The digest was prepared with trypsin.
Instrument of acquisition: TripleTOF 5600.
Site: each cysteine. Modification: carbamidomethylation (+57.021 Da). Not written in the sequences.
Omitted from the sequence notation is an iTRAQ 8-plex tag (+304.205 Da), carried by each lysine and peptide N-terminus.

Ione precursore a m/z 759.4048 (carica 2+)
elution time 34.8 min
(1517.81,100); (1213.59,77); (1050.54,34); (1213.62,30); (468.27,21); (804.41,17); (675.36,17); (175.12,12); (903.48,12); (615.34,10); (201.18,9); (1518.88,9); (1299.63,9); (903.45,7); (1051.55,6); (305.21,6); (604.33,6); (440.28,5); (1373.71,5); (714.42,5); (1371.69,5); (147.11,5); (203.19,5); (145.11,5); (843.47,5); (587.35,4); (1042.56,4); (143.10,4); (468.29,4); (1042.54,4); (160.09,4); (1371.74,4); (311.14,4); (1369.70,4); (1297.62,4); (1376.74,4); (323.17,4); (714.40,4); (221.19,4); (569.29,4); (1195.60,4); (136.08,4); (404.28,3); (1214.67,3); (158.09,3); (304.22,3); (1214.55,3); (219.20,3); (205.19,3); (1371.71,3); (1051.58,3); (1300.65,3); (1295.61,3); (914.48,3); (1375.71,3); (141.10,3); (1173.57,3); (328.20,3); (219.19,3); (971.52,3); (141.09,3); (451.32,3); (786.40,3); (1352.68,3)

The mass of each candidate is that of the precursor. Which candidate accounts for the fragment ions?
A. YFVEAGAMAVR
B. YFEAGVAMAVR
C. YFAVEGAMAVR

A, YFVEAGAMAVR. The matched b and y ions number 14 for A, 8 for B and 10 for C.

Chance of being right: 0.99
Labelled peaks: {"175.12": "y1", "604.33": "y6", "675.36": "y7", "804.41": "y8", "903.48": "y9", "1050.54": "y10", "468.27": "b1", "615.34": "b2", "714.42": "b3", "843.47": "b4", "914.48": "b5", "971.52": "b6", "1042.56": "b7", "1173.57": "b8", "158.09": "y1-NH3", "328.20": "y3-NH3", "786.40": "y8-H2O", "440.28": "a1", "587.35": "a2", "1517.81": "parent", "136.08": "immonium Y"}